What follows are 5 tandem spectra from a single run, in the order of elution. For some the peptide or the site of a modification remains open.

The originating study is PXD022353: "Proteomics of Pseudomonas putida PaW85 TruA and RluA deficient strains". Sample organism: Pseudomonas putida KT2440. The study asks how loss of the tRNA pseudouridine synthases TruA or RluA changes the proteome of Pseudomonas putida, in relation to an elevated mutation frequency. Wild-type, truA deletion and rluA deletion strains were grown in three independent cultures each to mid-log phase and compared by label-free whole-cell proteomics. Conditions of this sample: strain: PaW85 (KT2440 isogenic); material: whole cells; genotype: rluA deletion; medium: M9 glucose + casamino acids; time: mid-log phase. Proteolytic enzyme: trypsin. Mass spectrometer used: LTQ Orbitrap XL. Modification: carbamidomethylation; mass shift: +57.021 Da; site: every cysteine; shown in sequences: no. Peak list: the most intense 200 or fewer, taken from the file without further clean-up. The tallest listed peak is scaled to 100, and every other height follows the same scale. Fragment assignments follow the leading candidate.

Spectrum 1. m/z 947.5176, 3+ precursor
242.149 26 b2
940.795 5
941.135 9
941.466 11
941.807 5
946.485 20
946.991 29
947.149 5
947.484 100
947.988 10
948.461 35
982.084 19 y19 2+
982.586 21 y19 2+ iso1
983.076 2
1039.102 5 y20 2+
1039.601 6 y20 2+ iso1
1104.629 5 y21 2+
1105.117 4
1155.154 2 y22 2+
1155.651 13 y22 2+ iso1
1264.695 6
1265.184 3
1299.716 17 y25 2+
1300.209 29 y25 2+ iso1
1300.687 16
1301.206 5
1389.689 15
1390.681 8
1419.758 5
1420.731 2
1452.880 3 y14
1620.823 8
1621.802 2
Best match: LQASMTMNPQLTAPIAKGDVIGKVEVK isolated at M+1
Reliability: about even, 60%
Not ruled out: something else [about even, 40%]

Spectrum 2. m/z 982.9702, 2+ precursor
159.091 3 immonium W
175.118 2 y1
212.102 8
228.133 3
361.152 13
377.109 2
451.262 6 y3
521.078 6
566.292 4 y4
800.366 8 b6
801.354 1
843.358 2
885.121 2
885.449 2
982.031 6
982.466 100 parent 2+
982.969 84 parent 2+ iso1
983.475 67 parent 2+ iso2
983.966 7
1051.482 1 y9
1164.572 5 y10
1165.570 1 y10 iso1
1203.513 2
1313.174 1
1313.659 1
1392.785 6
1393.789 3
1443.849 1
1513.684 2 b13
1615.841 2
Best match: LWNRDDLPAMADDYLR isolated at M+1
Reliability: highly likely, 90%
Not ruled out: n/a
Modified residues: none
Theoretical neutral mass: 1962.9258 Da
From protein: Ribosomal RNA large subunit methyltransferase J (rlmJ, Q88D82)
Position in protein: 67-82

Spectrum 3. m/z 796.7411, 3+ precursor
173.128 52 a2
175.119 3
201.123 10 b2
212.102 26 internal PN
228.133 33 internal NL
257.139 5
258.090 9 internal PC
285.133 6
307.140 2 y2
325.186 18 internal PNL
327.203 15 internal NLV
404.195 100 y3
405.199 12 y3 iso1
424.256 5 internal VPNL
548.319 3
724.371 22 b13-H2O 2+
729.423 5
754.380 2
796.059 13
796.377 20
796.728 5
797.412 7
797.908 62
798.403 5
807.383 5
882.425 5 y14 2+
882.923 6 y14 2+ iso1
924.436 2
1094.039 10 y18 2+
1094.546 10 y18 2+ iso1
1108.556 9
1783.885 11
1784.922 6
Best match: TVPNLVILEHDAYQNYIPCK isolated at M+1
Reliability: about even, 60%
Not ruled out: something else [about even, 40%]

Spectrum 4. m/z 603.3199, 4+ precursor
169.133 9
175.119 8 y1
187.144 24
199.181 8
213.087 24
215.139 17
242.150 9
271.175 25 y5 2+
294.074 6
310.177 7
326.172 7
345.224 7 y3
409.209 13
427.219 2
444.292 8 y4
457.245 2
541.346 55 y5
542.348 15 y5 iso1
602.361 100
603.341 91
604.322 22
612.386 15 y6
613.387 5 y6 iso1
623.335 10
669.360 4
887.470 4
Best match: DSGPFLFGKPSLADAFFAPVAVR isolated at M+1
Reliability: about even, 60%
Not ruled out: something else [about even, 40%]

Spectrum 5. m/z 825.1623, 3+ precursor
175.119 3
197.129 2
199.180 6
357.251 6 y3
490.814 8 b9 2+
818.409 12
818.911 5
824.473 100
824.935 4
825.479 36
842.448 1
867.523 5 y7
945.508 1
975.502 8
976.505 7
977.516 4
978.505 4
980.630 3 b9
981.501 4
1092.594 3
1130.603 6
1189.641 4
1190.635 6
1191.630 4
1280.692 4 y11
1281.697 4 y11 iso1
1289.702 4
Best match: RKVIDALIALVNAEVYPHIPLK isolated at M+1
Reliability: about even, 60%
Not ruled out: something else [about even, 40%]